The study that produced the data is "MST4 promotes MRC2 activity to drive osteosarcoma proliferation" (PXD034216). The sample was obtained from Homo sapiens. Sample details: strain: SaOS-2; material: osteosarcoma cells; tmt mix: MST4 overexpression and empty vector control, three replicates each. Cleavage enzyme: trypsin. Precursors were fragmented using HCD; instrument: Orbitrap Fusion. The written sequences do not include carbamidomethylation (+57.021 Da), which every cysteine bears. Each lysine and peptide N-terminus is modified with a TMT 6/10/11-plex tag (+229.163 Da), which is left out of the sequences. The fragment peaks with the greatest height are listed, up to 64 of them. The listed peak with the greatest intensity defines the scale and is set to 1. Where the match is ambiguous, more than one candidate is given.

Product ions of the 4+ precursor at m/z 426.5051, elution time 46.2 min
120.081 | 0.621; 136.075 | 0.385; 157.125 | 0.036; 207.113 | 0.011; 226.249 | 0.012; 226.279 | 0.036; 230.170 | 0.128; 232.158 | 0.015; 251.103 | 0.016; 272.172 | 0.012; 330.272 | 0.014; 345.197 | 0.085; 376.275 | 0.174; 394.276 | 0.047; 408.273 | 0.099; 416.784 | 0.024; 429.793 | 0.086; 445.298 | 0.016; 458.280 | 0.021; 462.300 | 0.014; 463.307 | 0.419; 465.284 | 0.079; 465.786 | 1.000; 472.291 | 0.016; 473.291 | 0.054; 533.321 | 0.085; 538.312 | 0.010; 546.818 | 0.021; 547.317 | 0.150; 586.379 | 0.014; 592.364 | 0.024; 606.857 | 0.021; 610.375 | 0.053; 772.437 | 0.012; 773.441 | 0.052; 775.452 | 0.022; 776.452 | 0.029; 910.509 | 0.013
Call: DLKDYFSK 99%
PTMs: only the fixed ones | Monoisotopic mass: 1701.9910 Da | Cleavages seen: 7 of 7 | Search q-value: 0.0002 | Organism: Homo sapiens | Neutral mass: 1701.991 Da
Assigned peaks:
120.081 | 0.621 "Imm-F"; 136.075 | 0.385 "Imm-Y"; 157.125 | 0.036 "?"; 207.113 | 0.011 "?"; 226.249 | 0.012 "?"; 226.279 | 0.036 "?"; 230.170 | 0.128 "tag ion"; 232.158 | 0.015 "y2(2+)"; 251.103 | 0.016 "?"; 272.172 | 0.012 "?"; 330.272 | 0.014 "?"; 345.197 | 0.085 "b1"; 376.275 | 0.174 "y1"; 394.276 | 0.047 "?"; 408.273 | 0.099 "b3(2+)"; 416.784 | 0.024 "?"; 429.793 | 0.086 "?"; 445.298 | 0.016 "y2-H2O"; 458.280 | 0.021 "b2"; 462.300 | 0.014 "?"; 463.307 | 0.419 "y2"; 465.284 | 0.079 "?"; 465.786 | 1.000 "b4(2+)"; 472.291 | 0.016 "?"; 473.291 | 0.054 "internal-KD"; 533.321 | 0.085 "?"; 538.312 | 0.010 "b5-H2O(2+)"; 546.818 | 0.021 "?"; 547.317 | 0.150 "b5(2+)"; 586.379 | 0.014 "internal-LKD"; 592.364 | 0.024 "y3-H2O"; 606.857 | 0.021 "?"; 610.375 | 0.053 "y3"; 772.437 | 0.012 "?"; 773.441 | 0.052 "y4"; 775.452 | 0.022 "?"; 776.452 | 0.029 "?"; 910.509 | 0.013 "?"